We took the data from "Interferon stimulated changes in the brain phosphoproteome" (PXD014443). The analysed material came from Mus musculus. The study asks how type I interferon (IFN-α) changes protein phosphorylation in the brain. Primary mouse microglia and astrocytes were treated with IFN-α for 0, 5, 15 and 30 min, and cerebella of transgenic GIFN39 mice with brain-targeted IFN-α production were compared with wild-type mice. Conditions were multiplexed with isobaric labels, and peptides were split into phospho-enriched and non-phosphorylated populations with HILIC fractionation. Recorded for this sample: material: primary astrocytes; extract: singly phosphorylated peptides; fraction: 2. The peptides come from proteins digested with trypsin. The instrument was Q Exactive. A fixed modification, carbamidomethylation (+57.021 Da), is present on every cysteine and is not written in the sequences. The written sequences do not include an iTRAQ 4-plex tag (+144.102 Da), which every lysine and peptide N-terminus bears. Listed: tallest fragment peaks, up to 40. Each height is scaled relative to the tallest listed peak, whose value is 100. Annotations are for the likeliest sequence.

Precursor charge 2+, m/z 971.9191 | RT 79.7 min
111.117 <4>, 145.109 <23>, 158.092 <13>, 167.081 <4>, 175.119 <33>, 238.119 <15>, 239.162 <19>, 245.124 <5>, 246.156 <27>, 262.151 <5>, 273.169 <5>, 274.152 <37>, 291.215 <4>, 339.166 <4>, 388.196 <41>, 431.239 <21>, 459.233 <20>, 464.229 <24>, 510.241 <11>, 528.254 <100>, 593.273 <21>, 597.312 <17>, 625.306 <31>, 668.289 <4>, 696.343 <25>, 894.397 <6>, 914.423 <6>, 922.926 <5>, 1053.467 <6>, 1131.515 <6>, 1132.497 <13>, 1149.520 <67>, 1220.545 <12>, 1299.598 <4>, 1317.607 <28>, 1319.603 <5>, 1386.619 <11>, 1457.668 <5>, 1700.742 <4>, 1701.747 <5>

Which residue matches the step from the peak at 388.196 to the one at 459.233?
They sit 71.037 apart, and that matches alanine (A) (residue mass 71.037).

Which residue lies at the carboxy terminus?
Residue: arginine (R).

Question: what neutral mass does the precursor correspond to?
Computed: 1941.824 Da. Method: (m/z − 1.00728) × 2.

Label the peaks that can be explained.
{"145.109": "intact tag", "158.092": "y1-NH3", "175.119": "y1", "245.124": "y2-NH3", "246.156": "a1", "262.151": "y2", "274.152": "b1", "388.196": "b2", "431.239": "a3", "459.233": "b3", "464.229": "y4", "528.254": "b4-H3PO4", "593.273": "y5", "625.306": "b5-H3PO4", "696.343": "b6-H3PO4", "894.397": "y8", "922.926": "precursor-H3PO4^2+", "1131.515": "y11-H2O", "1149.520": "y11", "1220.545": "y12", "1299.598": "y13-H2O", "1317.607": "y13", "1386.619": "y14-H3PO4", "1457.668": "y15-H3PO4"}

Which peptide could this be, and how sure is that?
1. ENAS[Phospho]PAPGTTAEEAMSR	99%

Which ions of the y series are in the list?
y1, y2, y4, y5, y8, y11, y12 and y13.

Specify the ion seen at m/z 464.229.
The annotation at m/z 464.229 is y4, which stands for the last 4 residues (AMSR), charge 1+.

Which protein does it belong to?
Large proline-rich protein BAG6 (Bag6, Q9Z1R2), residues 992 to 1008.